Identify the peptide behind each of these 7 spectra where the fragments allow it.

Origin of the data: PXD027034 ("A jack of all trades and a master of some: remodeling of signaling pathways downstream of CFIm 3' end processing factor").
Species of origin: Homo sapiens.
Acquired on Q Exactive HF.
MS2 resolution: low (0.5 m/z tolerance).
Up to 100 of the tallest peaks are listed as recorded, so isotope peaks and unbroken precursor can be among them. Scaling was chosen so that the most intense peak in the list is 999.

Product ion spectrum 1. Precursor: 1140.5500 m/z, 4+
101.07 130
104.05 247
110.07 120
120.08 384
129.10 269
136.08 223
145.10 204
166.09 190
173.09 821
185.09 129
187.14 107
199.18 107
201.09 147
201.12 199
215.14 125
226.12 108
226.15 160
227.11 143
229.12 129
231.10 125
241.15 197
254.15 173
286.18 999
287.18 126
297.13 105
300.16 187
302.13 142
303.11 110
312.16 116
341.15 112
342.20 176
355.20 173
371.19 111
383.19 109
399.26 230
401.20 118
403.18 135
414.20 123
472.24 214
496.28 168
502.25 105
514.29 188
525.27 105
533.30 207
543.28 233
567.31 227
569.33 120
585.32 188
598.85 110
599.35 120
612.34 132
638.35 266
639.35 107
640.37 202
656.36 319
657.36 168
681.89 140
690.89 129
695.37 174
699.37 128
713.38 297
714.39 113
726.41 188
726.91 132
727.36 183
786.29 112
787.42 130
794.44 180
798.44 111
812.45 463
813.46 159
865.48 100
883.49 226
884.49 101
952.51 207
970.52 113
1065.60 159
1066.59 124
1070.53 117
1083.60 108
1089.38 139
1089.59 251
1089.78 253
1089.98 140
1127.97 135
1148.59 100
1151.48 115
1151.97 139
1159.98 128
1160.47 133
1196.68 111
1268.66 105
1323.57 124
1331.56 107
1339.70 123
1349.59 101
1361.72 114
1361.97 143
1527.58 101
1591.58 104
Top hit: none found

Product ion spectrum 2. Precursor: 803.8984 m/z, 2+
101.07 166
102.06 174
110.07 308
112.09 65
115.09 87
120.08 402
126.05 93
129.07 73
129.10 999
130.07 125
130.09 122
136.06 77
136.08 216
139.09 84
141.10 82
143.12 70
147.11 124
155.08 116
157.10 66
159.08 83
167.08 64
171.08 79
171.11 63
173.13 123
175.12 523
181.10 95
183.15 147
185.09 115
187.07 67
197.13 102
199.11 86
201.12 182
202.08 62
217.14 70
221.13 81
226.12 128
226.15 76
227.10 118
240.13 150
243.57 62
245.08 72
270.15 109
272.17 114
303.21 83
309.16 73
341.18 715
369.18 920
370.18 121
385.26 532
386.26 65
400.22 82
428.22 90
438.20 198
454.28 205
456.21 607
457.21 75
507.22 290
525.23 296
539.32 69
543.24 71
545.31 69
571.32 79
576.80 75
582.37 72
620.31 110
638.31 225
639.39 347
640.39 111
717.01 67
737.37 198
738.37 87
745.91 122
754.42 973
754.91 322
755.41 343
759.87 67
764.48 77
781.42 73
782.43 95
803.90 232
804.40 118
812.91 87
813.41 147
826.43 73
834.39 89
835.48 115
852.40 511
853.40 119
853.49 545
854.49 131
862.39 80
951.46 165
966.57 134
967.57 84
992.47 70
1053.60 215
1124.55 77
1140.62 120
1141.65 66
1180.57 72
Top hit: unidentified

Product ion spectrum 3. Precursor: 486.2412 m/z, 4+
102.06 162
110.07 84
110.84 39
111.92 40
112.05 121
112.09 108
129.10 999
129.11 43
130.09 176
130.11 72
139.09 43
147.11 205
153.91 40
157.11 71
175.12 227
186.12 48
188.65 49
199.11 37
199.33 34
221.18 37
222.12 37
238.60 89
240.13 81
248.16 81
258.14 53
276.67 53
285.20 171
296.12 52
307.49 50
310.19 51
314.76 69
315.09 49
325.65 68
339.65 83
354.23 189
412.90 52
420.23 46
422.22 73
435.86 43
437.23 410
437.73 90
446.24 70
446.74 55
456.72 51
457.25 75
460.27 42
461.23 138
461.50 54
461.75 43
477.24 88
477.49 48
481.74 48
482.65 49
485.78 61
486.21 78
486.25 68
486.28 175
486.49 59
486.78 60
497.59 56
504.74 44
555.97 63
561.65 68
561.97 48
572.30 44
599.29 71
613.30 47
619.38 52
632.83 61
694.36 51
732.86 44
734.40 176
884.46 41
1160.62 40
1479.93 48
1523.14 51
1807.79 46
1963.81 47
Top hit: unknown

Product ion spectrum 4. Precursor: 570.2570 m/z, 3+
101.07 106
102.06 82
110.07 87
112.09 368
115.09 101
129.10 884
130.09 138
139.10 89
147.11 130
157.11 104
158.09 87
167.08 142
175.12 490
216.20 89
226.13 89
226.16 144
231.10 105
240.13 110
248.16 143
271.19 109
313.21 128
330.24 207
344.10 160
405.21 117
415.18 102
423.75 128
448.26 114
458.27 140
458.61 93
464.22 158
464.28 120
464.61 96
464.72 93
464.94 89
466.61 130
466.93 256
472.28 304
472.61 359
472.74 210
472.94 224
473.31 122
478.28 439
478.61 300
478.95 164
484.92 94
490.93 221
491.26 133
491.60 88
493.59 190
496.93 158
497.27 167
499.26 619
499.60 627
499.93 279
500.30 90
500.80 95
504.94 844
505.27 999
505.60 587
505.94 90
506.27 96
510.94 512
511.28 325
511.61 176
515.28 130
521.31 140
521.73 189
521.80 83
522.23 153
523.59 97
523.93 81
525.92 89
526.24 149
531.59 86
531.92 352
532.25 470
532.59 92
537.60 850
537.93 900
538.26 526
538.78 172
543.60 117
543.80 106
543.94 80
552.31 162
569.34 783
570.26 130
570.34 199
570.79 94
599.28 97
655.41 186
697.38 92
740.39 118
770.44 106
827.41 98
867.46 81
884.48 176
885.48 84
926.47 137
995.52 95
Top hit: no reliable match

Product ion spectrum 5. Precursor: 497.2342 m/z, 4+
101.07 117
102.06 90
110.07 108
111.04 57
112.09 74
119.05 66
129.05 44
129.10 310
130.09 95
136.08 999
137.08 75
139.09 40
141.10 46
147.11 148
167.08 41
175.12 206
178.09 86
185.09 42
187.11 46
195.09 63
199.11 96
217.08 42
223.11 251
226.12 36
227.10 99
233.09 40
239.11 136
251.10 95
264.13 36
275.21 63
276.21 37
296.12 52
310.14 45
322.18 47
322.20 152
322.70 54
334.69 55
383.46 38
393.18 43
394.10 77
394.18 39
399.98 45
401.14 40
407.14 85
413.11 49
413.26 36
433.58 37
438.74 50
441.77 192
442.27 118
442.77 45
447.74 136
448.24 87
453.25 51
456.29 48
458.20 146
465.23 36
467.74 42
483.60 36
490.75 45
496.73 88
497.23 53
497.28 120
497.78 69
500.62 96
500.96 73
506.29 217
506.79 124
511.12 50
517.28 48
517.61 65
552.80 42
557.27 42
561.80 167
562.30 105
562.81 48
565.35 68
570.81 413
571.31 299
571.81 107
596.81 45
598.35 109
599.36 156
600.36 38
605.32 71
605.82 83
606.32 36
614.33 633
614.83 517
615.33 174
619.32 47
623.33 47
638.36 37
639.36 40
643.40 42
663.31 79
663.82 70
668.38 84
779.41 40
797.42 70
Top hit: unassigned

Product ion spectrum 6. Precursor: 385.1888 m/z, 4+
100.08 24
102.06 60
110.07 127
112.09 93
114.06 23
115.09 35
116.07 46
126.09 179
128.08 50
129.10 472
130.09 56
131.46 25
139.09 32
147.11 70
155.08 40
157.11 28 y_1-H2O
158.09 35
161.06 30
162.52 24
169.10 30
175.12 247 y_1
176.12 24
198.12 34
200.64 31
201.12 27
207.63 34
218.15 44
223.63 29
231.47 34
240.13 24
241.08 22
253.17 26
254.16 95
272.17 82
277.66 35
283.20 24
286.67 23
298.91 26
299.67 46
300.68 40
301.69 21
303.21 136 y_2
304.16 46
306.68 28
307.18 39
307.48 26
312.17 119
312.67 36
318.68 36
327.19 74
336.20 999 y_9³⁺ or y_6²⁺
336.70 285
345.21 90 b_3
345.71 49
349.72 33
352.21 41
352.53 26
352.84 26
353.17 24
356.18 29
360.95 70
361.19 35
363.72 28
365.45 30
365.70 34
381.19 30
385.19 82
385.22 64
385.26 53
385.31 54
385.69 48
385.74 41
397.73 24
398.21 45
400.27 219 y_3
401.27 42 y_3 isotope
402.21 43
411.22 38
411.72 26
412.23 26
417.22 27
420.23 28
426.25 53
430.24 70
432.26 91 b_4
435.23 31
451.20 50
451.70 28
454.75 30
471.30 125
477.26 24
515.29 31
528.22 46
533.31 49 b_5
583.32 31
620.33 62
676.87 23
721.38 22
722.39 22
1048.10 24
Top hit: TENSTS[Phospho]APAAKPKR [90%]
Formula: C60H105N20O25P; Intensity explained: 29%; Backbone bonds with an ion: 6 of 13

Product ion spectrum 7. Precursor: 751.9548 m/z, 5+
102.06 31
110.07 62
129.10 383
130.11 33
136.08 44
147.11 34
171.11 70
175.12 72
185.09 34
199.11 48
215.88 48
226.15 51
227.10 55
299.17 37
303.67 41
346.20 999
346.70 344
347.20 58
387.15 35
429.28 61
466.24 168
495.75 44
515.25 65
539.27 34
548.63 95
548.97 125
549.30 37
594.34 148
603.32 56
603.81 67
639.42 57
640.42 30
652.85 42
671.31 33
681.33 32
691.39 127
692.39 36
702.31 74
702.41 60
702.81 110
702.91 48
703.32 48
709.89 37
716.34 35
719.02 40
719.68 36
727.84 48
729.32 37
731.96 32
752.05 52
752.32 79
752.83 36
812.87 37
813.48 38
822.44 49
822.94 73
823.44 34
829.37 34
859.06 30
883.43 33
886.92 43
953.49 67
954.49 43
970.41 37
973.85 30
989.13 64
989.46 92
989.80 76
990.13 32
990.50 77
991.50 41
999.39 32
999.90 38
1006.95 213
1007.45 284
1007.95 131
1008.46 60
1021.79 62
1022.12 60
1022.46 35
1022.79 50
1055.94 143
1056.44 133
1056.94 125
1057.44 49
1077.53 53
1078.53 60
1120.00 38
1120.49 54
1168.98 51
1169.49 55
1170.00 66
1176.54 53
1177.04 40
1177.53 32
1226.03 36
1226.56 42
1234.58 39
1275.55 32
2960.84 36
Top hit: no reliable match